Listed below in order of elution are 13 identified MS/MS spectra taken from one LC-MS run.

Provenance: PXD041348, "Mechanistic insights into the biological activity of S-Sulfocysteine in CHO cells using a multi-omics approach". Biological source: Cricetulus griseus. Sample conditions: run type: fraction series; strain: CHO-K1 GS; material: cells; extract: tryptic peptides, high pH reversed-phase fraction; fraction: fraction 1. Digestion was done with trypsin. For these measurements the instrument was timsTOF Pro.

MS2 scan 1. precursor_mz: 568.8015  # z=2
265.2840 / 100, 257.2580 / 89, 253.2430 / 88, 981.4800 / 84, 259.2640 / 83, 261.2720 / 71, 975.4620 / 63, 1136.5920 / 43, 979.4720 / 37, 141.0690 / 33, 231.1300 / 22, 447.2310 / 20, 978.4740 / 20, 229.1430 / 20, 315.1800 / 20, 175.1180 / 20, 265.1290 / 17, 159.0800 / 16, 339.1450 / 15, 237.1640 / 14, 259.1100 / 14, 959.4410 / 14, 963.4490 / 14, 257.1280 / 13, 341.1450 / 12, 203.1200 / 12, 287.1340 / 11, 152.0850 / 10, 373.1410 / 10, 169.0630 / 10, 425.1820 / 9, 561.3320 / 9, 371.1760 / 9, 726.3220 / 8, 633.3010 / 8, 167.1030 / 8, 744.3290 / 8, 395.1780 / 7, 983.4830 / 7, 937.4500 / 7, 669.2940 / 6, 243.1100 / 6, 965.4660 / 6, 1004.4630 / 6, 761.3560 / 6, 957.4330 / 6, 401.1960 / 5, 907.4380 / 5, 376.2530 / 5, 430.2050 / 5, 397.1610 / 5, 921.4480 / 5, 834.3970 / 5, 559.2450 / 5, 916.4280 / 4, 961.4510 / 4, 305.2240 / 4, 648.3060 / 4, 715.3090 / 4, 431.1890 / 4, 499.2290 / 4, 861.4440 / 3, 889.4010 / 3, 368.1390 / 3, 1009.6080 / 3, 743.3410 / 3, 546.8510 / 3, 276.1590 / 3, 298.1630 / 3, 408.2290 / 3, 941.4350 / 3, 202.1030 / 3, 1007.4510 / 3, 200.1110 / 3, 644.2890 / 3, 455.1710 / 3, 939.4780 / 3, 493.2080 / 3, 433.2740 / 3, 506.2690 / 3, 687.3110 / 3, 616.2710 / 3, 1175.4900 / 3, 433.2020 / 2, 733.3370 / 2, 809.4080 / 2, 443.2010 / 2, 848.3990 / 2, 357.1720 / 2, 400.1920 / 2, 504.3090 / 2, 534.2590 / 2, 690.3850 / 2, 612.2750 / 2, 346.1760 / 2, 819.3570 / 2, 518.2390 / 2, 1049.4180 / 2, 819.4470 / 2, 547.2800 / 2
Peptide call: (+304.21)-AGAGEGGGTR
How sure: highly likely, 90%
Precursor mass error: -1.9 ppm
Assigned peaks:
447.2310 y5
315.1800 y3-H2O
175.1180 y1
561.3320 b4
633.3010 y7
744.3290 y9-NH3
761.3560 y9
376.2530 b1
430.2050 y5-NH3
559.2450 y6-NH3
861.4440 b8
743.3410 y9-H2O
433.2740 b2
687.3110 y8-NH3
616.2710 y7-NH3
504.3090 b3
690.3850 b5

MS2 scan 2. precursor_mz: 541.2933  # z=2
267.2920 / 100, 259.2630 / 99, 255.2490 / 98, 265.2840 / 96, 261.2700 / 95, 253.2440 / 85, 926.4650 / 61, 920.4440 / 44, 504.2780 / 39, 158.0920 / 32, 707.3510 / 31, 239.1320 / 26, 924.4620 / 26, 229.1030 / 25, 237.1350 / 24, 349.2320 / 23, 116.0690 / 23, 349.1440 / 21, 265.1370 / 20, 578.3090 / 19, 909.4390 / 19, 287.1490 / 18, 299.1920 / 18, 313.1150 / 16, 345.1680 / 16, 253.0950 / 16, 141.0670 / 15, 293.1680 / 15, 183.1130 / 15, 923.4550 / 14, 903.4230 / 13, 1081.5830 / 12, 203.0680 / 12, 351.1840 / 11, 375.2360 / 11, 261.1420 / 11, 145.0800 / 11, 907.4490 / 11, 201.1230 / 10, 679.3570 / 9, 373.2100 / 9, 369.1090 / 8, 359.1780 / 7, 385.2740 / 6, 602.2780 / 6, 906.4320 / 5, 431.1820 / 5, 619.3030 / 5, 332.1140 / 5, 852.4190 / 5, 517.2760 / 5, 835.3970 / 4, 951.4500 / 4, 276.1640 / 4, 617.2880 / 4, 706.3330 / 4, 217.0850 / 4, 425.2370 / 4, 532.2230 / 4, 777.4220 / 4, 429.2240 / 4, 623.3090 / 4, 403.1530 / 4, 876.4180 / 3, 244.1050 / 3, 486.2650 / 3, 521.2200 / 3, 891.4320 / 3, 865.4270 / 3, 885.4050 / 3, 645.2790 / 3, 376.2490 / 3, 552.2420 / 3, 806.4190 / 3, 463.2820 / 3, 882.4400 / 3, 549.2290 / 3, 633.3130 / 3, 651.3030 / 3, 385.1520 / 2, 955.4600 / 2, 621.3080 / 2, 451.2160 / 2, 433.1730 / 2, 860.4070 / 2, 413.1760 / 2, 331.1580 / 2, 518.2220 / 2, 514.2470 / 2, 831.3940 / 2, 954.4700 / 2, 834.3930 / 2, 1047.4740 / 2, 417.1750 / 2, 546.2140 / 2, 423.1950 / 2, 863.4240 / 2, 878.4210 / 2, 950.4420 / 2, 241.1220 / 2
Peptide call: (+304.21)-ASDEVTR
How sure: highly likely, 90%
Precursor mass error: -1.4 ppm
Assigned peaks:
504.2780 y4
158.0920 y1-NH3
707.3510 b4
578.3090 b3
1081.5830 precursor
375.2360 y3
679.3570 a4
602.2780 y5-NH3
619.3030 y5
276.1640 y2
706.3330 y6
486.2650 y4-H2O
376.2490 b1
806.4190 b5
463.2820 b2

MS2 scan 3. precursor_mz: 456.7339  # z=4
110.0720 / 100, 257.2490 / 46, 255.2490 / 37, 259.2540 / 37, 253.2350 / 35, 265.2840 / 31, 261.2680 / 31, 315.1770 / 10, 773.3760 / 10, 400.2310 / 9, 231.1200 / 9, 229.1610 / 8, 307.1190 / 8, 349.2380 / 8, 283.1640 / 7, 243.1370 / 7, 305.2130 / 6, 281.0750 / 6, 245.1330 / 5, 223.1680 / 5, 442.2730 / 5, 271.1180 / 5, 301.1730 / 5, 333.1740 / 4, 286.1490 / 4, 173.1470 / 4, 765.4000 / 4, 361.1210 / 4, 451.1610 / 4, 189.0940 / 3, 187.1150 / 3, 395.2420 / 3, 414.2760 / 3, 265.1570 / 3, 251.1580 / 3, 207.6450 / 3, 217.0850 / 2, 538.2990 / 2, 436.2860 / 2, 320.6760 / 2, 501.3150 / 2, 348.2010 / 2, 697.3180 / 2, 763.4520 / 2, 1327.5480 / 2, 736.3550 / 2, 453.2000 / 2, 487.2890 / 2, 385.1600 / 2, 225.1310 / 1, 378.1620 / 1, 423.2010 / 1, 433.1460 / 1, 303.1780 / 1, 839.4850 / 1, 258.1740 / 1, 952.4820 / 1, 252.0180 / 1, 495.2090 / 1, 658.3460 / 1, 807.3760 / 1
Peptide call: (+304.21)-HSEDVGVVC(+57.02)HPQR
How sure: almost certain, 99%
Precursor mass error: -0.2 ppm
Assigned peaks:
110.0720 immonium H
773.3760 b4
400.2310 y3
305.2130 whole tag
442.2730 b1
286.1490 y2-NH3
414.2760 a1
265.1570 b2++
320.6760 b3-H2O++
501.3150 a2
697.3180 y5
303.1780 y2
952.4820 y8
658.3460 b3

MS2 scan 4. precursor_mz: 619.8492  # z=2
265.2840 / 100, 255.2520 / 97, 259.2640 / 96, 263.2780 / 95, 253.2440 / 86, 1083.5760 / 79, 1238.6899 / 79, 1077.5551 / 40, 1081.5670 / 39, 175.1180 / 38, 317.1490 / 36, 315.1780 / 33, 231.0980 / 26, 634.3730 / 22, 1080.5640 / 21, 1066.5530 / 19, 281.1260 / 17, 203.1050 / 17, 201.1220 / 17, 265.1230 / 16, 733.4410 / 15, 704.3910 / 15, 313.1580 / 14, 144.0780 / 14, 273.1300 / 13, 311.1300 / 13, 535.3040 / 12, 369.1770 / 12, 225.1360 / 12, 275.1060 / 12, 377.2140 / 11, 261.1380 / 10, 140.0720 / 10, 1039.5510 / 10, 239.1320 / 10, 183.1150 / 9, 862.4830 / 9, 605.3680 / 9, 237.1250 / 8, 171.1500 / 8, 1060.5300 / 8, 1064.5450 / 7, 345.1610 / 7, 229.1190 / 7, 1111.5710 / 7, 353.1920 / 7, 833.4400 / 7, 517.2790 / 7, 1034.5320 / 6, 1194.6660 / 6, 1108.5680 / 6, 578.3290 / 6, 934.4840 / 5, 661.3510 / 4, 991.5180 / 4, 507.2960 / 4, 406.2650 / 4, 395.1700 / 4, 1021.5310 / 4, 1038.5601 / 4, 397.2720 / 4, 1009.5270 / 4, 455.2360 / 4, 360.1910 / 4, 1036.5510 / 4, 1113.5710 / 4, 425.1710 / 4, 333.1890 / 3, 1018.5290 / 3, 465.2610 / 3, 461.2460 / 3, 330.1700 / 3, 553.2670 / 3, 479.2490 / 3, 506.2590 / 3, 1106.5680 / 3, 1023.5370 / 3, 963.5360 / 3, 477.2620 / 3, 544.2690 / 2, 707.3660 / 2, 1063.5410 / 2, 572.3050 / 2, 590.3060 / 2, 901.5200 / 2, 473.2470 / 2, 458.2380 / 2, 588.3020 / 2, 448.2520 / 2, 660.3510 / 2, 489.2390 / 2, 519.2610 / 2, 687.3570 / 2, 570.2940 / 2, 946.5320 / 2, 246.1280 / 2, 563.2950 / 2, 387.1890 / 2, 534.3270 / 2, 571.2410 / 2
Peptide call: (+304.21)-TEVVETTR
How sure: highly likely, 90%
Precursor mass error: -0.0 ppm
Assigned peaks:
1238.6899 precursor
175.1180 y1
634.3730 b3
733.4410 b4
704.3910 y6
535.3040 b2
377.2140 y3
862.4830 b5
833.4400 y7
406.2650 b1
360.1910 y3-NH3
506.2590 y4
963.5360 b6
588.3020 y5-NH3
489.2390 y4-NH3
687.3570 y6-NH3

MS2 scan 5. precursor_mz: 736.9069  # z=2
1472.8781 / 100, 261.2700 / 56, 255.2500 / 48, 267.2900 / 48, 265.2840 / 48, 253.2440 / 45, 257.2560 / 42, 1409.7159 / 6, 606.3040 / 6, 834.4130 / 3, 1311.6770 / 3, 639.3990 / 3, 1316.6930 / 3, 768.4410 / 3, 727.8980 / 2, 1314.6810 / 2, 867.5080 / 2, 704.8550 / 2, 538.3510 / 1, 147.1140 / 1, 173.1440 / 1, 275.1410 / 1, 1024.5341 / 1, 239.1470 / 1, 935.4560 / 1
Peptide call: (+304.21)-GEDVETSK(+304.21)
How sure: highly likely, 90%
Precursor mass error: -1.6 ppm
Assigned peaks:
606.3040 b3
834.4130 b5
639.3990 y3
768.4410 y4
727.8980 precursor-H2O++
867.5080 y5
538.3510 y2
935.4560 b6

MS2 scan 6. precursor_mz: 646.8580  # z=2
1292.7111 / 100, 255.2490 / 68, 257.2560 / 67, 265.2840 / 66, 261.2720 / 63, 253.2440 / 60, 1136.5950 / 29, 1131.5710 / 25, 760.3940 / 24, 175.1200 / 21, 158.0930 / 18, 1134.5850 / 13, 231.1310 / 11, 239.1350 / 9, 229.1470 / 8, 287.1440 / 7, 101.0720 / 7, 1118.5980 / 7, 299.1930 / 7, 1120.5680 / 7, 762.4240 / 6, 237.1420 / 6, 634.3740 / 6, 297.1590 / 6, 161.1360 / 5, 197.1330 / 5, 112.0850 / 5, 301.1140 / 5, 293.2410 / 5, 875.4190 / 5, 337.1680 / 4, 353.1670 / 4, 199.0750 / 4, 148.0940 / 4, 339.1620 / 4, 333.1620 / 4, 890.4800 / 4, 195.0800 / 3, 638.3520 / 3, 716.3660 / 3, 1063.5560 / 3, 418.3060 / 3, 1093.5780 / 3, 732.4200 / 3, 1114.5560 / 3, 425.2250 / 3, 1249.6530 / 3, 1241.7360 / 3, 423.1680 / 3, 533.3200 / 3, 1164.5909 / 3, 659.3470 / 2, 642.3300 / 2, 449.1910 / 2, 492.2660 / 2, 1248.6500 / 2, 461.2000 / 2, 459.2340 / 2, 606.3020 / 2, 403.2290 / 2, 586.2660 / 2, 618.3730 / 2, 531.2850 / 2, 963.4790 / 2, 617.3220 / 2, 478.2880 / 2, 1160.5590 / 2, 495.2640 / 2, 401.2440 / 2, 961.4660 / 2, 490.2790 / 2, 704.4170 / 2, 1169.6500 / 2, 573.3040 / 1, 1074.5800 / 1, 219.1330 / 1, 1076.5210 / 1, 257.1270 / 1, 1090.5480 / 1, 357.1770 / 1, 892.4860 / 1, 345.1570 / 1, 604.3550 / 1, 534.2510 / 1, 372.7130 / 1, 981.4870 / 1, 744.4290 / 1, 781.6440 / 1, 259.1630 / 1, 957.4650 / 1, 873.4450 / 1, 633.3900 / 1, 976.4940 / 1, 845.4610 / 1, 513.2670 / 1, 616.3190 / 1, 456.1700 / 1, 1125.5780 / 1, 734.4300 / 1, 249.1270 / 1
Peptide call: (+304.21)-IDTQQLDR
How sure: highly likely, 90%
Precursor mass error: -3.3 ppm
Assigned peaks:
1292.7111 precursor
760.3940 y6
175.1200 y1
158.0930 y1-NH3
101.0720 immonium Q
1118.5980 b7
762.4240 b4
634.3740 b3
112.0850 immonium R-NH3
875.4190 y7
890.4800 b5
638.3520 precursor-NH3++
418.3060 b1
533.3200 b2
659.3470 y5
642.3300 y5-NH3
403.2290 y3
531.2850 y4
744.4290 b4-H2O
734.4300 a4

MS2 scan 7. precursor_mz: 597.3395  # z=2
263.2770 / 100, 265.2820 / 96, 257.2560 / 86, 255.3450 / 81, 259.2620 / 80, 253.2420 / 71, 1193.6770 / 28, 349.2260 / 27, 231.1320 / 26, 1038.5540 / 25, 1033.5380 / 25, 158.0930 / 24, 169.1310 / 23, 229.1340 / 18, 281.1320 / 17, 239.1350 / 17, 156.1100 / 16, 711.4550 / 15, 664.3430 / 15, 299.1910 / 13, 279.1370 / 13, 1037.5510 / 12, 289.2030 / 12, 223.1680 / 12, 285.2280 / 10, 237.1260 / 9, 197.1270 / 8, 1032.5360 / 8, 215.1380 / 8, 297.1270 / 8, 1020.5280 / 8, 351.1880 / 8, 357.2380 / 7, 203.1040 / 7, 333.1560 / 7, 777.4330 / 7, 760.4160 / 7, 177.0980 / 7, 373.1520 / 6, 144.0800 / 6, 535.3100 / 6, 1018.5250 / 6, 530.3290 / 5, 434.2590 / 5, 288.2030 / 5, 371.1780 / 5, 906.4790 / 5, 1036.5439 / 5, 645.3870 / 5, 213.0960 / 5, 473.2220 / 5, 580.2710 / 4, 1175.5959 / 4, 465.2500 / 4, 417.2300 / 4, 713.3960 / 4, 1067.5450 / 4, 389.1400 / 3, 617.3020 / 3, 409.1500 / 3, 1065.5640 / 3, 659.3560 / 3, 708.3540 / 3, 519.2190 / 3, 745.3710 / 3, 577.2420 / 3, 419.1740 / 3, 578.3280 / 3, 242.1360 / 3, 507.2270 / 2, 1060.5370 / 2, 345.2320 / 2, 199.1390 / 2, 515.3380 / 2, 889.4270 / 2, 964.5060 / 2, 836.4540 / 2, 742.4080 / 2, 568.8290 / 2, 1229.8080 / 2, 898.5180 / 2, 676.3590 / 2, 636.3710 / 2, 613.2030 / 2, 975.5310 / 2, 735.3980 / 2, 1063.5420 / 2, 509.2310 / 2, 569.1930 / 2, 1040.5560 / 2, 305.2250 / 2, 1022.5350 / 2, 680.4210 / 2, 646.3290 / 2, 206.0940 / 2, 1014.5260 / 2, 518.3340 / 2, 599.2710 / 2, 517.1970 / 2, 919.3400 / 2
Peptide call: (+304.21)-ETELELR
How sure: highly likely, 90%
Precursor mass error: +1.7 ppm
Assigned peaks:
1193.6770 precursor
158.0930 y1-NH3
664.3430 b3
777.4330 b4
760.4160 y6
535.3100 b2
530.3290 y4
434.2590 b1
288.2030 y2
906.4790 b5
742.4080 y6-H2O
646.3290 b3-H2O

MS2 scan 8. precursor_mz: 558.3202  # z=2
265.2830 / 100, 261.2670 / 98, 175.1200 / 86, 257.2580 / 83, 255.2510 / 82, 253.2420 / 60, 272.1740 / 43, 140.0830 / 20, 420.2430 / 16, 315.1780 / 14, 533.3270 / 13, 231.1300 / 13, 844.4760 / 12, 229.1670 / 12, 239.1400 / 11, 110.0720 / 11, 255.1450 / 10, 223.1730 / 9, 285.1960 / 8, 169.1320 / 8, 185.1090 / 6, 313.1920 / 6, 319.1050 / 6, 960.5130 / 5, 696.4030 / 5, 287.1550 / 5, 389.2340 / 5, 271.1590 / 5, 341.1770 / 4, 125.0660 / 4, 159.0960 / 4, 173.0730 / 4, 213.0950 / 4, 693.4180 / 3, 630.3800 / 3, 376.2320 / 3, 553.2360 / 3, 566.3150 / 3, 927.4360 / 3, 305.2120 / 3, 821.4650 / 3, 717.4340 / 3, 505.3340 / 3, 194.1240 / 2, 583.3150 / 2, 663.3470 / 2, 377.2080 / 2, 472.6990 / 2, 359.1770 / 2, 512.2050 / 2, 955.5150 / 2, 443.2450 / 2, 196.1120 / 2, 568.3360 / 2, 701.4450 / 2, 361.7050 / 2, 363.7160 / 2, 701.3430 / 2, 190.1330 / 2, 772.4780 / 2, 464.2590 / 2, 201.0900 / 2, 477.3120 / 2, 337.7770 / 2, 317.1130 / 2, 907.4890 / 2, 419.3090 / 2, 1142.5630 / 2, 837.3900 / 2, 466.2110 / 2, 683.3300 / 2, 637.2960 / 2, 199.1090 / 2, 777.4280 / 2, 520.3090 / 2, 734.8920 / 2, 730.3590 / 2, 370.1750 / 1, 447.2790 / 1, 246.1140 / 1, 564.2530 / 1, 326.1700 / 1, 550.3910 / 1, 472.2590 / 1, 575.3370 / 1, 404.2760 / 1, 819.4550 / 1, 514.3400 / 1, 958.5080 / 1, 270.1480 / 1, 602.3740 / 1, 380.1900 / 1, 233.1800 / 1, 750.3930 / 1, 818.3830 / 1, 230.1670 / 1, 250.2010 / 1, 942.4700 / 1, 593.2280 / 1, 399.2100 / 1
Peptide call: (+304.21)-DLPVDPR
How sure: highly likely, 95%
Precursor mass error: -4.4 ppm
Assigned peaks:
175.1200 y1
272.1740 y2
420.2430 b1
533.3270 b2
844.4760 b5
255.1450 y2-NH3
696.4030 y6
630.3800 b3
505.3340 a2
583.3150 y5
370.1750 y3-NH3

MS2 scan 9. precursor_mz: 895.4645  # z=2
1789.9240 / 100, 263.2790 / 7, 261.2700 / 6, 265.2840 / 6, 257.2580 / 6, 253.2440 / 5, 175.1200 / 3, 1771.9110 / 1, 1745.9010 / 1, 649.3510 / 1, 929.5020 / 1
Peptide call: (+304.21)-DQTPDENAEVIVR
How sure: highly likely, 90%
Precursor mass error: -1.9 ppm
Assigned peaks:
1789.9240 precursor
175.1200 y1
649.3510 b3
929.5020 y8

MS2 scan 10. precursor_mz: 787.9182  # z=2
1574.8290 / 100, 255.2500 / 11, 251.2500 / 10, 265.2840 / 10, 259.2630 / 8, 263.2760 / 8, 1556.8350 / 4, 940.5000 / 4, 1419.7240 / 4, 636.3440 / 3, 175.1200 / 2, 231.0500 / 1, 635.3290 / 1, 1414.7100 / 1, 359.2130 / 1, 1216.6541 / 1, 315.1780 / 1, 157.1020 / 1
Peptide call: (+304.21)-NSEPEEIIPSR
How sure: highly likely, 90%
Precursor mass error: -3.4 ppm
Assigned peaks:
1574.8290 precursor
940.5000 y8
175.1200 y1
635.3290 b3
1216.6541 b8

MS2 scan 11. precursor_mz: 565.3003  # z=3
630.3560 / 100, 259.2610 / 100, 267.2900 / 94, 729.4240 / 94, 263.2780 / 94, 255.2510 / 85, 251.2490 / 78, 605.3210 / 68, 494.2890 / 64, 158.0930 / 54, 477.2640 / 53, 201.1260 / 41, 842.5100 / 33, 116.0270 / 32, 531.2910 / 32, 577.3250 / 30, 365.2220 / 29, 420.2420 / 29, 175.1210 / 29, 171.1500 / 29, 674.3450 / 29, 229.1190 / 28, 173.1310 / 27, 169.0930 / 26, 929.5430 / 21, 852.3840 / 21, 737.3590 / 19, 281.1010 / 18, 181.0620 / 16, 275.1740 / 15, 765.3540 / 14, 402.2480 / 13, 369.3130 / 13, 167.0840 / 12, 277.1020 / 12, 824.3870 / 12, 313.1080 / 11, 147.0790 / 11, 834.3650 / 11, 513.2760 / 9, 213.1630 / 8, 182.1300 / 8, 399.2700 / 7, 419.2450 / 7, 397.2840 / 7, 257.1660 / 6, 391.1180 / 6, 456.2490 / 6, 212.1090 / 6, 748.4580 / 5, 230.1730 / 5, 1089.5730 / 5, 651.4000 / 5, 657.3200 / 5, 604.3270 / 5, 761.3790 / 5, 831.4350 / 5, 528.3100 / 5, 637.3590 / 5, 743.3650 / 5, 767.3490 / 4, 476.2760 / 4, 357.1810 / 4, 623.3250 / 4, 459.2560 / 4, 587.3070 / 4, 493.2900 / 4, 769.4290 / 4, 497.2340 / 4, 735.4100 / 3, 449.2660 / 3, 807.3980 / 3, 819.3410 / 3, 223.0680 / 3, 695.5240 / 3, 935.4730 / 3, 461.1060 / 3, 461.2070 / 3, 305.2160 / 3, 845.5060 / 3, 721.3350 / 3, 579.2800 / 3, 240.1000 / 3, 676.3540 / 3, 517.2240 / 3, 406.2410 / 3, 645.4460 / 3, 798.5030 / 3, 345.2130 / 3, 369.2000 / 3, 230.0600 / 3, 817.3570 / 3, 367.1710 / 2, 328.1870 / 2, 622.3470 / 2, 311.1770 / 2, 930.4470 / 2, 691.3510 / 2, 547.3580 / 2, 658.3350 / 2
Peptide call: (+304.21)-DGQC(+57.02)SLVVEQVR
How sure: almost certain, 99%
Precursor mass error: +0.1 ppm
Assigned peaks:
630.3560 y5
729.4240 y6
605.3210 b3
158.0930 y1-NH3
477.2640 b2
842.5100 y7
531.2910 y4
577.3250 a3
365.2220 y6++
420.2420 b1
175.1210 y1
929.5430 y8
852.3840 b5
737.3590 a4
765.3540 b4
402.2480 y3
824.3870 a5
834.3650 b5-H2O
513.2760 y4-H2O
456.2490 internal-VVEQ
1089.5730 y9
459.2560 b2-H2O
587.3070 b3-H2O
449.2660 a2
305.2160 whole tag
328.1870 internal-VVE

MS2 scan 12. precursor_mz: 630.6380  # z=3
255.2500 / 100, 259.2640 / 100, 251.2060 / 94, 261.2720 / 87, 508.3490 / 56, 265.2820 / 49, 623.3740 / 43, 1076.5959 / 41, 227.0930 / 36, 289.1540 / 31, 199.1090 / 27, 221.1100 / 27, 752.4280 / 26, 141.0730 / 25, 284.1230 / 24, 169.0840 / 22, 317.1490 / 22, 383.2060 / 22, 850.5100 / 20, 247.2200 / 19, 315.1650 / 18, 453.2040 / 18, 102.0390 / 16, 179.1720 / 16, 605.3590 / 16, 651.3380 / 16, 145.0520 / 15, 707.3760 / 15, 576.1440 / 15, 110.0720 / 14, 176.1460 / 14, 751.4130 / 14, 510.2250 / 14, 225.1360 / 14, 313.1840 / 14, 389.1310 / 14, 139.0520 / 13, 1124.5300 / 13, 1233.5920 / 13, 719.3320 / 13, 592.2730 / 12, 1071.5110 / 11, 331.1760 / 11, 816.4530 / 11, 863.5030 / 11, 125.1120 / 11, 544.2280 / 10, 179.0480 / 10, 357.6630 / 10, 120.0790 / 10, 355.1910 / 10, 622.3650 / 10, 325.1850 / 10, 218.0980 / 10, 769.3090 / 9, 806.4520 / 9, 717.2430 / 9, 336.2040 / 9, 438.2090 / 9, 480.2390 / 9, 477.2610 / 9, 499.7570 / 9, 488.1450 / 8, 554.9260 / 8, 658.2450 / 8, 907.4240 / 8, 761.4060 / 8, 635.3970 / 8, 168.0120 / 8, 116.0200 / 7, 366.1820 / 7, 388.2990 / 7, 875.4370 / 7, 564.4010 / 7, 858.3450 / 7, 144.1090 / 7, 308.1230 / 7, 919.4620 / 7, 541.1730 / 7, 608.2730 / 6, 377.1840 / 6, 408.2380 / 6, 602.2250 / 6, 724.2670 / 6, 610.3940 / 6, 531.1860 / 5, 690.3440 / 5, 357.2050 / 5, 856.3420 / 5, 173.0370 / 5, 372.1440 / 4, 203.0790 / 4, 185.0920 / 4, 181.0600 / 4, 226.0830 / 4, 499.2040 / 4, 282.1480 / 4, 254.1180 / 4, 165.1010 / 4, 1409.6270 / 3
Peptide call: (+42.01)-AASC(+57.02)PEGVPEVQDGK(+304.21)
How sure: highly likely, 90%
Precursor mass error: -12.7 ppm
Assigned peaks:
508.3490 y2
623.3740 y3
1076.5959 y7
850.5100 y5
605.3590 y3-H2O
751.4130 y4
658.2450 b6
185.0920 b2
254.1180 b3-H2O

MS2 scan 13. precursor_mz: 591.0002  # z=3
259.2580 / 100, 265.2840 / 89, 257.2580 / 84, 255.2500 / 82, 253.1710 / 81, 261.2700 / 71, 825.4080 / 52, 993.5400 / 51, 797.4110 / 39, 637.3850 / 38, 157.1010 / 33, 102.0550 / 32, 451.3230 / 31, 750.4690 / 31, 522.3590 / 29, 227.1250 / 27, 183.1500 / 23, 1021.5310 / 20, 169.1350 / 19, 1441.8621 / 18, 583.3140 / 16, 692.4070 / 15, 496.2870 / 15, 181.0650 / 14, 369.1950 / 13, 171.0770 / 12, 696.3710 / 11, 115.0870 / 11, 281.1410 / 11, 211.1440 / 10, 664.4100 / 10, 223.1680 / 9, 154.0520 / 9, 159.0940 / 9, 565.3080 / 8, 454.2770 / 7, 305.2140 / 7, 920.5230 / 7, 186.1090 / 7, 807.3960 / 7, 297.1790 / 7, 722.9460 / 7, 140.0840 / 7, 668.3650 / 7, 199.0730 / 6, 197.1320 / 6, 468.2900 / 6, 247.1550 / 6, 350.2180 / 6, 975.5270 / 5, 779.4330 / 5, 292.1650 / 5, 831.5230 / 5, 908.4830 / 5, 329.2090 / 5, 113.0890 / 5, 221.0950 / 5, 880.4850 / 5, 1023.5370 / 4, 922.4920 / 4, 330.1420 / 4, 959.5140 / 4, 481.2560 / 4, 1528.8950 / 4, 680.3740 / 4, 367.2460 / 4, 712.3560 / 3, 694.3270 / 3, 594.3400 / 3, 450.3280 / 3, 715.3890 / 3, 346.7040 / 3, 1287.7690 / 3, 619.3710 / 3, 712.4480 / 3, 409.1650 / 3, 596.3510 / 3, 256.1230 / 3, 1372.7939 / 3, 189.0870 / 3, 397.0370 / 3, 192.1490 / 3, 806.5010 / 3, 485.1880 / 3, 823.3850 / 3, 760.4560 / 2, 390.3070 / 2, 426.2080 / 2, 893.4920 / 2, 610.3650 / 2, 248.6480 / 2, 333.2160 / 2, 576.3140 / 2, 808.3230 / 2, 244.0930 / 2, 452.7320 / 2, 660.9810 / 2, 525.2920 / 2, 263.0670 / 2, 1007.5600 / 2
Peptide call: (+42.01)-AESPLREPVLDAK(+304.21)
How sure: almost certain, 99%
Precursor mass error: -3.4 ppm
Assigned peaks:
253.1710 y2-NH3++
825.4080 b7
993.5400 a9
797.4110 a7
637.3850 y3
102.0550 immonium E
451.3230 y1
750.4690 y4
522.3590 y2
1021.5310 b9
1441.8621 y10
692.4070 internal-PLREPV
496.2870 internal-PLRE
696.3710 b6
664.4100 y9-NH3++
454.2770 internal-SPLR
305.2140 whole tag
807.3960 b7-H2O
831.5230 y5-H2O
1528.8950 y11
367.2460 internal-PLR
619.3710 y3-H2O
409.1650 b4-H2O
452.7320 b8-H2O++